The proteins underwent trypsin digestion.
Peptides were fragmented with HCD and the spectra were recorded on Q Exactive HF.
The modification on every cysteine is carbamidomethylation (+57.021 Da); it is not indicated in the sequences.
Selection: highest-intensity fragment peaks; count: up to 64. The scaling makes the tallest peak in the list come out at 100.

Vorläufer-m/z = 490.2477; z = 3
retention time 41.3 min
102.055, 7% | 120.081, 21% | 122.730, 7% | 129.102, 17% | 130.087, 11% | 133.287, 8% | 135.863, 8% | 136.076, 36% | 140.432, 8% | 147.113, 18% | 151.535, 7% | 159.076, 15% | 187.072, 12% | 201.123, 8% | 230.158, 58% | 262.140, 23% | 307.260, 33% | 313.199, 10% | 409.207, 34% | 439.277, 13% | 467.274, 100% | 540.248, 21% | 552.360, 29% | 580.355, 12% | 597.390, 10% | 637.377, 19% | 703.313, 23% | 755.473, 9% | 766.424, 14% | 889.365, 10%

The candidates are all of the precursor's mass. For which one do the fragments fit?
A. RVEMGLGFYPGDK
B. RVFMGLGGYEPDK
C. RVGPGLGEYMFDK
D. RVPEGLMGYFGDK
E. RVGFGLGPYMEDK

RVGPGLGEYMFDK (C). The number of matched b and y ions is 2 for A, 2 for B, 10 for C, 2 for D and 3 for E.

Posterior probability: 99%
Peak assignments:
  467.274 b5
  136.076 immonium Y
  409.207 y3
  552.360 a6
  703.313 y5
  262.140 y2
  540.248 y4
  120.081 immonium F
  637.377 b7
  147.113 y1
  129.102 y1-H2O
  159.076 GE-CO internal
  766.424 b8
  439.277 a5
  580.355 b6
  187.072 GE internal
  130.087 y1-NH3
  313.199 b3
  102.055 immonium E